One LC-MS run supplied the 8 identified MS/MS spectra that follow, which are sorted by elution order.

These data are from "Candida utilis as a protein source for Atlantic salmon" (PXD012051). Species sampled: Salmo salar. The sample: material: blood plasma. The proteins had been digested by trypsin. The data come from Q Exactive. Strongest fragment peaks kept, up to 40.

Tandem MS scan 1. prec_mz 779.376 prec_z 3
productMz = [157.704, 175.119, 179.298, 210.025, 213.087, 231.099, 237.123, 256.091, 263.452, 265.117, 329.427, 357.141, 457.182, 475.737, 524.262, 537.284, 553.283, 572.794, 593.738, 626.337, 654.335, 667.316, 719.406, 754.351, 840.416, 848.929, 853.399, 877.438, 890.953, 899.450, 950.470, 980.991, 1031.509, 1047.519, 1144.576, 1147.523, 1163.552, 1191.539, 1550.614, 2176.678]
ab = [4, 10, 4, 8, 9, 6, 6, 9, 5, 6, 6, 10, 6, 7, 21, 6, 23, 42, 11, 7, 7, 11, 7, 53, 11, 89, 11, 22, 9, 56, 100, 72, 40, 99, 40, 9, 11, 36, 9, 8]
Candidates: {"GSETYTPARNNPPPVSGGSQYR with an M+1 precursor": "99%"}
Fragment annotation: 950.470 = y9; 1047.519 = y10; 848.929 = y16(2+); 980.991 = y18(2+); 899.450 = y17(2+); 754.351 = y7; 572.794 = y11(2+); 1144.576 = y11; 1031.509 = y19(2+); 1191.539 = b11; 553.283 = PARNN internal; 524.262 = y10(2+); 1163.552 = a11; 667.316 = y6; 840.416 = y16-17(2+); 175.119 = y1; 357.141 = b4-18; 256.091 = b3-18; 213.087 = ET-18 internal; 475.737 = y9(2+); 265.117 = TY internal; 231.099 = ET internal; 237.123 = TY-28 internal

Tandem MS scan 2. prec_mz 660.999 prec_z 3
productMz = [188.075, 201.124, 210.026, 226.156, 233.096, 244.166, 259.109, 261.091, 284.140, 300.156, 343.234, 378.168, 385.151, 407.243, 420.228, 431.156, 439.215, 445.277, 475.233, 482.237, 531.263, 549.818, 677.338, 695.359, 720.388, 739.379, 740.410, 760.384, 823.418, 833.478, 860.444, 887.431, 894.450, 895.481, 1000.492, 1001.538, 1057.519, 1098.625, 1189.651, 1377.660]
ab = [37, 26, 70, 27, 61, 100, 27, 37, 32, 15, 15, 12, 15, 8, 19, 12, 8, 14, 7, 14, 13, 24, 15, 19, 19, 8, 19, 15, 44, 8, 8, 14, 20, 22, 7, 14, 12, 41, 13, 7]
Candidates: {"MEGSGNSKGEAVLTFEVPK with an M+1 precursor": "90%"}
Fragment annotation: 244.166 = y2; 233.096 = a2; 823.418 = y16-17(2+); 261.091 = b2; 226.156 = y2-18; 720.388 = y6; 300.156 = EAV internal; 343.234 = y3; 1189.651 = y11; 378.168 = TFE internal; 860.444 = y17(2+); 833.478 = y7

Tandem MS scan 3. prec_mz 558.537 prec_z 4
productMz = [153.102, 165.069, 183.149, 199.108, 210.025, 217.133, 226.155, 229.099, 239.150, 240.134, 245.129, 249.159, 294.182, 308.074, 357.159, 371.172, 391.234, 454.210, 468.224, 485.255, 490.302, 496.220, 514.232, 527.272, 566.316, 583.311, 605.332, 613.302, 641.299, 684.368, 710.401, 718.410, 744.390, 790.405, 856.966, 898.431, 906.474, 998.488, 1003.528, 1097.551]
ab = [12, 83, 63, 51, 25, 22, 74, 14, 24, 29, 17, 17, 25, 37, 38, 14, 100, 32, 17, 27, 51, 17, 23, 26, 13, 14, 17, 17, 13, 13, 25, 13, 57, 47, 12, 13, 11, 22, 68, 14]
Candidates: {"M[+15.9949]C[+57.0215]PLPKPMQKPGMIDVPFK with an M+1 precursor": "99%"}
Fragment annotation: 391.234 = y3; 1003.528 = y9; 744.390 = y13(2+); 490.302 = y4; 357.159 = PMQ internal; 308.074 = b2; 454.210 = b4-64; 485.255 = KPMQ internal; 710.401 = PKPMQK internal; 294.182 = y2; 514.232 = PGMID internal; 468.224 = C[+57.0215]PLP internal; 605.332 = y5; 613.302 = PGMIDV internal; 371.172 = C[+57.0215]PL internal; 718.410 = y6; 566.316 = y10(2+); 856.966 = y15(2+); 906.474 = y8

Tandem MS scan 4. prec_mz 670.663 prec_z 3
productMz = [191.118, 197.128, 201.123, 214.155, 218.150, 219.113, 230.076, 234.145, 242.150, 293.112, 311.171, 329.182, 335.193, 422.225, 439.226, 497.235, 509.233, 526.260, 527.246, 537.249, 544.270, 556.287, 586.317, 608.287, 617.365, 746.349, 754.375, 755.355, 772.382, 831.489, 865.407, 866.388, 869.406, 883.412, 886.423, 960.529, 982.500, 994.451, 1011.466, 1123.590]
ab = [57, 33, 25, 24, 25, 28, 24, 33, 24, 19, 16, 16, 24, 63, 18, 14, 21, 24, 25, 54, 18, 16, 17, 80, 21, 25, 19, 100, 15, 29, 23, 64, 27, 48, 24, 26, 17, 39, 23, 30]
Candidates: {"QLSQSLDNLQQFADSTSK": "99%"}
Fragment annotation: 755.355 = y7; 608.287 = y6; 866.388 = y8-17; 422.225 = y4; 191.118 = FA-28 internal; 537.249 = y5; 883.412 = y8; 994.451 = y9-17; 234.145 = y2; 219.113 = FA internal; 869.406 = b8-17; 201.123 = LS internal; 527.246 = b5-17; 526.260 = b5-18; 242.150 = b2; 230.076 = DN internal; 214.155 = a2; 886.423 = b8; 335.193 = y3; 1011.466 = y9; 865.407 = y8-18; 754.375 = b7-18; 544.270 = b5; 439.226 = b4-18; 311.171 = b3-18; 329.182 = b3; 772.382 = b7; 497.235 = y9-18(2+)

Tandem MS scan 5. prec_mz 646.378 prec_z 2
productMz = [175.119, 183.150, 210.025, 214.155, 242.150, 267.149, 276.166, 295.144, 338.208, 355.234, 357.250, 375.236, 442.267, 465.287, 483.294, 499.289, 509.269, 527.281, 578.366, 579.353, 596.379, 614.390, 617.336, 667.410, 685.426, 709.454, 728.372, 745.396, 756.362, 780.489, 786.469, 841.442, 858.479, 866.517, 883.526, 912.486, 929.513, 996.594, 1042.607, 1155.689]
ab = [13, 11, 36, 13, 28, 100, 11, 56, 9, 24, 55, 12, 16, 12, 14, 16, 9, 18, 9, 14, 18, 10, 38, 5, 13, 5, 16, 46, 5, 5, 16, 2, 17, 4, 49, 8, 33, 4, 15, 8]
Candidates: {"FFLPTATGVPLK with an M+1 precursor": "99%"}
Fragment annotation: 267.149 = a2; 295.144 = b2; 357.250 = y3; 883.526 = y9; 527.281 = PTATGV internal; 596.379 = y6-18; 442.267 = y9(2+); 786.469 = y8; 685.426 = y7; 614.390 = y6; 667.410 = y7-18

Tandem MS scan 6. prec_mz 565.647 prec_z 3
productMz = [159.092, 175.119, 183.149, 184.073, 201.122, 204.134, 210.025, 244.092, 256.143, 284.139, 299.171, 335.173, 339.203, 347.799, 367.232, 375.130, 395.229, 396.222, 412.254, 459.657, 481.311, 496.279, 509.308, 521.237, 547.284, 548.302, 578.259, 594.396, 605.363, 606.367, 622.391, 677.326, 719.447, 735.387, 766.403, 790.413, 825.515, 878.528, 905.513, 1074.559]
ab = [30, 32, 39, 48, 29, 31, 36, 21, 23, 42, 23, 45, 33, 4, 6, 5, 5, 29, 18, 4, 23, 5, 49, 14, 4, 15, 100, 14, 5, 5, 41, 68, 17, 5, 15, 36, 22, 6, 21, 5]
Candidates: {"PIQGLLPWLVGGEMGK": "99%"}
Fragment annotation: 578.259 = y6; 677.326 = y7; 509.308 = b5; 335.173 = y3; 284.139 = PW internal; 622.391 = b6; 183.149 = a2; 790.413 = y8; 339.203 = b3; 204.134 = y2; 159.092 = imm W; 396.222 = b4; 481.311 = a5; 256.143 = PW-28 internal; 299.171 = IQG internal; 244.092 = GGE internal; 905.513 = b8; 412.254 = IQGL internal; 719.447 = b7; 594.396 = a6; 521.237 = y5; 375.130 = GGEM internal; 605.363 = b6-17

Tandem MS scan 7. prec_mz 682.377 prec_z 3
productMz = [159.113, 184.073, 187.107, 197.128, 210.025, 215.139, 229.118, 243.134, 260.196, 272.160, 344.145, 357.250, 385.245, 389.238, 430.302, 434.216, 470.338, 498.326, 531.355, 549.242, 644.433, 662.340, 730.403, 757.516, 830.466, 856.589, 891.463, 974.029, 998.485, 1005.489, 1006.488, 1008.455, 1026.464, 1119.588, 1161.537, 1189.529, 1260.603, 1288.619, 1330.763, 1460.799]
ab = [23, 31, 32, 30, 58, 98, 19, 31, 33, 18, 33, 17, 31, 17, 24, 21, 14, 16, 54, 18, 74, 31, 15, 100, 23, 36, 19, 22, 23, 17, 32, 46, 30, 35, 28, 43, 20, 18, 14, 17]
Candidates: {"VSAQTVETTSYVLLTGLIK + a sodium ion in place of a proton (+21.982 Da) (site open)": "90%"}
Fragment annotation: 757.516 = y7; 215.139 = LT internal; 644.433 = y6; 531.355 = y5; 1008.455 = b10-18; 1189.529 = b11; 856.589 = y8; 260.196 = y2; 187.107 = b2; 385.245 = LLTG internal; 1026.464 = b10; 197.128 = LT-18 internal; 1161.537 = a11; 430.302 = y4; 830.466 = y15(2+); 159.113 = a2; 272.160 = LTG internal; 730.403 = y13(2+)

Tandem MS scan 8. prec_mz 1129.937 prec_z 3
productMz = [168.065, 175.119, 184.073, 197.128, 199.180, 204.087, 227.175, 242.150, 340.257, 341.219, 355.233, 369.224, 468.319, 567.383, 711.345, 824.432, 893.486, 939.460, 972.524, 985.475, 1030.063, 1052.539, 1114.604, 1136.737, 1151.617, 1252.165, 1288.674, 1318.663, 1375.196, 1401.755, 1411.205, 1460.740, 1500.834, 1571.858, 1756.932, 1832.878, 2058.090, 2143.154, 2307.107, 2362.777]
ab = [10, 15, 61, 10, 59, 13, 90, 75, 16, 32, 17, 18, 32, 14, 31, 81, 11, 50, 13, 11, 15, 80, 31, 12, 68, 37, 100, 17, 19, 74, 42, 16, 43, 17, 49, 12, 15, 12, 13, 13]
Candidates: {"LILQVADMSGMGLTSLANAVIHVIDINNNPPR with an M+1 precursor": "99%"}
Fragment annotation: 1288.674 = y11; 227.175 = b2; 824.432 = y7; 1052.539 = y9; 242.150 = LQ internal; 1401.755 = y12; 1151.617 = y10; 199.180 = a2; 939.460 = y8; 1756.932 = y16; 1500.834 = y13; 1252.165 = y24(2+); 341.219 = LQV internal; 468.319 = b4; 711.345 = y6; 1114.604 = y21(2+); 1375.196 = y26(2+); 369.224 = y3; 1571.858 = y14; 355.233 = ILQ internal; 340.257 = b3; 175.119 = y1; 2058.090 = y19; 567.383 = b5